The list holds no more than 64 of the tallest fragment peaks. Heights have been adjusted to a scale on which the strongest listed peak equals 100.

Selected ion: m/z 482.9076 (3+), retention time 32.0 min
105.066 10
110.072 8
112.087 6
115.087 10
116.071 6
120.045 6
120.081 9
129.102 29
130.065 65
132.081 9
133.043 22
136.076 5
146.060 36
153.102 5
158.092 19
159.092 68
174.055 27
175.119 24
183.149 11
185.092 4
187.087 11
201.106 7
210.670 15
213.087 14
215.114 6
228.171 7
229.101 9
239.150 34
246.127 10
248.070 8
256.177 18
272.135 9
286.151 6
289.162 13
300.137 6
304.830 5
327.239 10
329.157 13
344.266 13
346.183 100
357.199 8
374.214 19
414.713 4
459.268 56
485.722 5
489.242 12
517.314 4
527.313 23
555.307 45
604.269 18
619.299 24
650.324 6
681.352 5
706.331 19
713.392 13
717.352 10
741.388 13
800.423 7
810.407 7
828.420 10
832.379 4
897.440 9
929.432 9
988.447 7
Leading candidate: VRPMAWSC[+57.0215]LGGGR (secure)
Mods: carbamidomethylation on C8; Elemental formula: C61H99N21O16S2; Mass error: -0.7 ppm; Intensity explained: 59%; Protein: Oxidoreductase YdhF (ydhF, P76187); Residues: 204-216
Peaks accounted for:
imm(R-NH3)	112.087
b2-NH3++	120.081
imm(C(cam))	133.043
y1-NH3+	158.092
imm(W)	159.092
y1+	175.119
int(PM-CO)	201.106
y2-NH3+	215.114
int(PM)	229.101
b2-NH3+	239.150
int(SC[+57.0215])	248.070
b2+	256.177
y3-NH3+	272.135
y3+	289.162
int(PMA)	300.137
y4-NH3+	329.157
y4+	346.183
b7++	414.713
y5+	459.268
b8-H2O++	485.722
a5+	527.313
b5+	555.307
y6+	619.299
y7+	706.331
a6+	713.392
b6+	741.388
a7+	800.423
b7-H2O+	810.407
b7+	828.420
b8+	988.447

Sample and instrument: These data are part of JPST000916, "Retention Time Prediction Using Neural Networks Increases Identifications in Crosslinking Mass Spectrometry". Biological source: Escherichia coli. Recorded for this sample: strain: K-12 BW25113; material: cell lysate (soluble high molecular weight proteome); treatment: crosslinked with disuccinimidyl suberate; extract: SEC fractions pooled, SCX and hSAX fractionation; fraction: SCX 18, hSAX 10. Protein cleavage by trypsin. The instrument was Q Exactive.